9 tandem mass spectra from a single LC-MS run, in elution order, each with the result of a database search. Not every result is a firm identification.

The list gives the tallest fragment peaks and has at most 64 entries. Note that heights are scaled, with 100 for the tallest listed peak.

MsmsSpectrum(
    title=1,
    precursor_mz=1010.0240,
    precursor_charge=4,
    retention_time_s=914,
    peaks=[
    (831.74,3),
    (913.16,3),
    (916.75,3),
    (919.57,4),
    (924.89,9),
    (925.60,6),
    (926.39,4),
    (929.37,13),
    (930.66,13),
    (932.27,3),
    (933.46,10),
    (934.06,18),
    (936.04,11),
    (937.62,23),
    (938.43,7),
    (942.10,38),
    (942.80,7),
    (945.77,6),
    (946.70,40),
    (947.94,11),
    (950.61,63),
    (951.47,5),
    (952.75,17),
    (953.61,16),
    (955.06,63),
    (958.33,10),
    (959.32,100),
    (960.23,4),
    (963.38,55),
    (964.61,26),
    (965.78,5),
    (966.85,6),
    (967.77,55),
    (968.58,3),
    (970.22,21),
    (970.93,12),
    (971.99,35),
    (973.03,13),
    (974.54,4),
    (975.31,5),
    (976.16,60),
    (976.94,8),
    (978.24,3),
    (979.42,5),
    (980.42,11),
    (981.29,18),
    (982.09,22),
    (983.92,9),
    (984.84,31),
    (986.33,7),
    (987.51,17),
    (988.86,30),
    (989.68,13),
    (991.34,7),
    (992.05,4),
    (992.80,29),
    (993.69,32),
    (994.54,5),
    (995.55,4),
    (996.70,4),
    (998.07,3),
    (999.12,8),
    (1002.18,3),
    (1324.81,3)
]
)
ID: no confident match

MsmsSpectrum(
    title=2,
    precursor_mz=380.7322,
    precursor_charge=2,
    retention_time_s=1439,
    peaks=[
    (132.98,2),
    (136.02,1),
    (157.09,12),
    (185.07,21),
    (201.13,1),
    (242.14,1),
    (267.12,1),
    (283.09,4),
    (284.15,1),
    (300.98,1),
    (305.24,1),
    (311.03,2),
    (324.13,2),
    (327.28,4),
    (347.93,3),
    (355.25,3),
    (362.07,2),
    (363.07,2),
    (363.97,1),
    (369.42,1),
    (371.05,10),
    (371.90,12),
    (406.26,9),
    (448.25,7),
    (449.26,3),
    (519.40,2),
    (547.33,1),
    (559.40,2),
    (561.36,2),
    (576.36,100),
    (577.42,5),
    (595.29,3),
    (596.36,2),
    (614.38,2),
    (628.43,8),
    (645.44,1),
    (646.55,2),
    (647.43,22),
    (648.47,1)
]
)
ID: IAGITASK
Match confidence: 95%
Runners-up: none in contention
Molecular formula: C33H61N9O11
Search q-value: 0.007
Explained peaks: 305.24 is y3 | 406.26 is y4 | 519.40 is y5 | 576.36 is y6 | 647.43 is y7 | 185.07 is b2 | 355.25 is b4 | 614.38 is b7 | 559.40 is y6-NH3 | 157.09 is a2 | 327.28 is a4 | 371.90 is precursor-H2O++ | 577.42 is y6 iso1 | 648.47 is y7 iso1

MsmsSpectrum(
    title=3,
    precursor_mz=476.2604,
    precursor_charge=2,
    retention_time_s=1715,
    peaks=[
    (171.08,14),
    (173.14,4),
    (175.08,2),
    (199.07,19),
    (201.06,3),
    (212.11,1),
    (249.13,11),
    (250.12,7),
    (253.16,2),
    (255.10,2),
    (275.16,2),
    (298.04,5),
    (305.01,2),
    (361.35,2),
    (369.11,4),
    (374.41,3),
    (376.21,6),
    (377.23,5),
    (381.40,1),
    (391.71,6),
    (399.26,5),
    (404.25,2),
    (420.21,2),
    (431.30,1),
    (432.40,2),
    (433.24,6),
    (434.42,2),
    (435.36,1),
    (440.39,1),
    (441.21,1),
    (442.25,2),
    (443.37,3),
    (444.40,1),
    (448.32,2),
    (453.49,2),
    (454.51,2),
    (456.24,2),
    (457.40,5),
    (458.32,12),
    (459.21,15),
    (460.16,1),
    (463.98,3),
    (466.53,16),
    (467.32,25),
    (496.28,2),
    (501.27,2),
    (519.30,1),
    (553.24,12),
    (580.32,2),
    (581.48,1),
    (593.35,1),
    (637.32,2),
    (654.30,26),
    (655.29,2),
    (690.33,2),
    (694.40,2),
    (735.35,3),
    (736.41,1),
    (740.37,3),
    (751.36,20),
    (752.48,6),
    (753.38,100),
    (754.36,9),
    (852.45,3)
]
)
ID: VVVTGYADK
Match confidence: 95%
Runners-up: none in contention
Molecular formula: C43H70N10O14
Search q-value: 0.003
Explained peaks: 496.28 is y4 | 553.24 is y5 | 654.30 is y6 | 753.38 is y7 | 852.45 is y8 | 199.07 is b2 | 399.26 is b4 | 456.24 is b5 | 735.35 is y7-H2O | 171.08 is a2 | 467.32 is precursor-H2O++ | 655.29 is y6 iso1 | 754.36 is y7 iso1

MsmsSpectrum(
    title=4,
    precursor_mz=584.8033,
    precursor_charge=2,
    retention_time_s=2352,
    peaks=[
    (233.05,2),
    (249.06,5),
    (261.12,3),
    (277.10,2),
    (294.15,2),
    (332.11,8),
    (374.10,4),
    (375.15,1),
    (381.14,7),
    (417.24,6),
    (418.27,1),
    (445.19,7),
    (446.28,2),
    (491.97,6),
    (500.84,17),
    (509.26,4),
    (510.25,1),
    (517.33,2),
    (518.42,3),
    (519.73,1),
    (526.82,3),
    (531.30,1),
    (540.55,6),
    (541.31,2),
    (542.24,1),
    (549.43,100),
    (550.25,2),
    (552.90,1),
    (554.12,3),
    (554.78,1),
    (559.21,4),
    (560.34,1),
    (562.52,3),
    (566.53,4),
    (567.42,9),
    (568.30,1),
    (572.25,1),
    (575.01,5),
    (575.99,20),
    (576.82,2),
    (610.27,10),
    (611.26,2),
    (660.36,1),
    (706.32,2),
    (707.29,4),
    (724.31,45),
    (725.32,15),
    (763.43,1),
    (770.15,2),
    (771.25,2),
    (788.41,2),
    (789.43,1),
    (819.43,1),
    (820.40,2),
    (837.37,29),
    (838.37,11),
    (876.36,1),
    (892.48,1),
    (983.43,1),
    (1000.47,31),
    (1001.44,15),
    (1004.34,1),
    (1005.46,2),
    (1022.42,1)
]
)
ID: MSILNTAGSFK
Match confidence: 95%
Runners-up: none in contention
Molecular formula: C51H85N13O16S
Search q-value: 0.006
Explained peaks: 294.15 is y2 | 381.14 is y3 | 509.26 is y5 | 610.27 is y6 | 724.31 is y7 | 837.37 is y8 | 332.11 is b3 | 445.19 is b4 | 559.21 is b5 | 277.10 is y2-NH3 | 706.32 is y7-H2O | 707.29 is y7-NH3 | 417.24 is a4 | 575.99 is precursor-H2O++ | 446.28 is b4 iso1 | 510.25 is y5 iso1 | 560.34 is b5 iso1 | 611.26 is y6 iso1 | 725.32 is y7 iso1 | 838.37 is y8 iso1

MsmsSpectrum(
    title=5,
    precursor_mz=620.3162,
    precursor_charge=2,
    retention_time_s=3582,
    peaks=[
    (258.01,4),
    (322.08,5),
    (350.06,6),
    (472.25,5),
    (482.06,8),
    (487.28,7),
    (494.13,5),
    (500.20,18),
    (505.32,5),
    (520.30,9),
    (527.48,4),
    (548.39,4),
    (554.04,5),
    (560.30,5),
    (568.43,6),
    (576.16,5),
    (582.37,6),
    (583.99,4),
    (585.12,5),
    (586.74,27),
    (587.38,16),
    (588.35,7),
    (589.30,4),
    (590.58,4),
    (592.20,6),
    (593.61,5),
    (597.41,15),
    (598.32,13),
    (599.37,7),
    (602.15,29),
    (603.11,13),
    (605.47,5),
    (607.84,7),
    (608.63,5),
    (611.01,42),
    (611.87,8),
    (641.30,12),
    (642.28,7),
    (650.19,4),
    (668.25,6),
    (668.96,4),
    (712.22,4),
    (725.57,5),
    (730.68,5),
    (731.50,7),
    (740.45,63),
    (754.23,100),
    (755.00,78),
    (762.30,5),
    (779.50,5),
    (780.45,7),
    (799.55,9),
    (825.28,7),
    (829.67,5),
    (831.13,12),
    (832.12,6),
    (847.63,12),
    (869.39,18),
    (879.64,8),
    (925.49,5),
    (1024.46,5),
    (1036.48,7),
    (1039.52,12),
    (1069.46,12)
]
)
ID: no peptide assigned

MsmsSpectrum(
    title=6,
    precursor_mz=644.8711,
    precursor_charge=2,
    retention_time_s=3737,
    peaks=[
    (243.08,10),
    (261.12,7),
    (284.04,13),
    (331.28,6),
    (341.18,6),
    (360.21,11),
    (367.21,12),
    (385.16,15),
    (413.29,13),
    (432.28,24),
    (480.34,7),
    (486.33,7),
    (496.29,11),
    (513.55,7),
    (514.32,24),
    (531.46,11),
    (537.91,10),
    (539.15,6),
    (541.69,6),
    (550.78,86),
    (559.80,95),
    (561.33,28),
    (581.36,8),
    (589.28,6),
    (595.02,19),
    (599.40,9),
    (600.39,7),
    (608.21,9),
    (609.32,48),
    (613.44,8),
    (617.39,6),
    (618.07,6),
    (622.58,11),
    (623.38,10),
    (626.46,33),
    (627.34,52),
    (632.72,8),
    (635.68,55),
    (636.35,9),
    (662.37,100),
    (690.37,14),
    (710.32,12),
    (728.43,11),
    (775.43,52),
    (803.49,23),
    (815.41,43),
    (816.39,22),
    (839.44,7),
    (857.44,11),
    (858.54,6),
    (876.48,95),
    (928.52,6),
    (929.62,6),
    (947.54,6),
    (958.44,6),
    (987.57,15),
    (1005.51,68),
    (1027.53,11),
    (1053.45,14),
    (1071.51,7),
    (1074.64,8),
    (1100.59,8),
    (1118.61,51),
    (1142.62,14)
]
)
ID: unassigned

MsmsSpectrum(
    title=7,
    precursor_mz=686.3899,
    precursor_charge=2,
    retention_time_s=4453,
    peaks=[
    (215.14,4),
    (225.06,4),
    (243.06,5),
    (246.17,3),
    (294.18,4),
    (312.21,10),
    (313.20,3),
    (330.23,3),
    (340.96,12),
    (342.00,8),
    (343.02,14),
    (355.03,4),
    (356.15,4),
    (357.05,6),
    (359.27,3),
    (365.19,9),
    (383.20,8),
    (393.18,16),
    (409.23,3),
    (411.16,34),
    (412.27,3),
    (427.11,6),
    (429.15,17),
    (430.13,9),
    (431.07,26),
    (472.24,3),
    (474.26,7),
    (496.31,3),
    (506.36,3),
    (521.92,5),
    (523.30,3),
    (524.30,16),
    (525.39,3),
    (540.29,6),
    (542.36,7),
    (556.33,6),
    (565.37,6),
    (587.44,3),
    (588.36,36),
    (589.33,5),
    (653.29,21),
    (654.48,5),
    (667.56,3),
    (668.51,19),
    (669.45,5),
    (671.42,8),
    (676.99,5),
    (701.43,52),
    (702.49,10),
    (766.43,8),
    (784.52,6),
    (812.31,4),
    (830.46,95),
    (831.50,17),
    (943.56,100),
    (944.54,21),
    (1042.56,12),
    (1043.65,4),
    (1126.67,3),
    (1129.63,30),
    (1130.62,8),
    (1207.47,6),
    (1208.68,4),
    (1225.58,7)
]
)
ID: no peptide assigned

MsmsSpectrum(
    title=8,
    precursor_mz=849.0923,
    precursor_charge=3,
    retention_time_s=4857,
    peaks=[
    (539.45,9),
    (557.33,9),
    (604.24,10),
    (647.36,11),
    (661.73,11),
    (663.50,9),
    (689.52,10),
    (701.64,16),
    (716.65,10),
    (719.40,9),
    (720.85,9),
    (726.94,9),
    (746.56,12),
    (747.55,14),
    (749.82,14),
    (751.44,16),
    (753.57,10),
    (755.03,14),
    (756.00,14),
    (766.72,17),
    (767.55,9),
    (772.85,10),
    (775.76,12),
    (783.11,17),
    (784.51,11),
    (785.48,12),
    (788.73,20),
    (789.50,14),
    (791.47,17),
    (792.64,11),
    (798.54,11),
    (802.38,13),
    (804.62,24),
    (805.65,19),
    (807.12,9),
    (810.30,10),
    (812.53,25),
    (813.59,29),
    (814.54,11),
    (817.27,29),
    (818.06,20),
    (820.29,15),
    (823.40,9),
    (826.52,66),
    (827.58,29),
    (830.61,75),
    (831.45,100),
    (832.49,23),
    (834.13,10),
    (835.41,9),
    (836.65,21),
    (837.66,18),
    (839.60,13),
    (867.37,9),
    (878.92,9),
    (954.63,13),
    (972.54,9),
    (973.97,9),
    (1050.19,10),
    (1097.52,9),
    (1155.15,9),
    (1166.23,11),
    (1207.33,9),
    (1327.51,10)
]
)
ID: not identified

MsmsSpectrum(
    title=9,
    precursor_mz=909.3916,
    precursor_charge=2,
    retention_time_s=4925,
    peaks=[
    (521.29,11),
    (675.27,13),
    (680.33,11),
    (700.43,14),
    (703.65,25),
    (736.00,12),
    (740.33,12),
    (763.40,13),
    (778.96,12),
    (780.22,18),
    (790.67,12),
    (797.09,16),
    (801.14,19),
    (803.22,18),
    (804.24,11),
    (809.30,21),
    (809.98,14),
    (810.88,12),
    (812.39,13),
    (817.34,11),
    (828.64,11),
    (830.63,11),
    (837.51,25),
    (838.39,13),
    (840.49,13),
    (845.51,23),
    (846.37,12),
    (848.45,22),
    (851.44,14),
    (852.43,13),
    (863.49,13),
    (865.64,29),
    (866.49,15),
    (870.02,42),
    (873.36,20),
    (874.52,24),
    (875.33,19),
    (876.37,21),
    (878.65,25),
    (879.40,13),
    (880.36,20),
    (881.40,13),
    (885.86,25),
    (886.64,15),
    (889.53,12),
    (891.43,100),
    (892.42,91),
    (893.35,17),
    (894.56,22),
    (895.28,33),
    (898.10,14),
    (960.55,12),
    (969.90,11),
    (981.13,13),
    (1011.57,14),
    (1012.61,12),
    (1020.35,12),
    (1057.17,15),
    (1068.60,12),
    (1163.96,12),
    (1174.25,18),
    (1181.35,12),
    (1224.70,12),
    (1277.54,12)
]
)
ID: no confident match

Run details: The protease used was trypsin. Spectra from LTQ Orbitrap Velos, fragmentation method CID. Fragment m/z values are accurate only to about 0.5.